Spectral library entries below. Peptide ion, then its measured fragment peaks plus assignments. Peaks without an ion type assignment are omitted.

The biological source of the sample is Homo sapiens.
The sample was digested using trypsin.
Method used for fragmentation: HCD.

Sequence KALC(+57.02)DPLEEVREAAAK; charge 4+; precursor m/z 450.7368
102.05; 13 = imm E
129.10; 45 = y1-H2O
130.09; 25 = y1-NH3
133.04; 15 = imm C(cam)
147.11; 39 = y1
183.15; 20 = PL-CO internal
200.14; 11 = b2
211.14; 9 = PL internal
218.15; 14 = y2
276.06; 8 = C(+57.02)D internal
295.21; 6 = b3-H2O
313.22; 16 = b3
372.72; 18 = y7^2+
404.89; 31 = y11^3+
437.24; 16 = y8^2+
473.25; 14 = b4
492.75; 19 = y9-H2O^2+
501.76; 100 = y9^2+
558.31; 49 = y10^2+
571.25; 6 = b5-NH3
588.28; 79 = b5
606.83; 54 = y11^2+
685.33; 18 = b6
1002.52; 15 = y9
Certainty: 0.99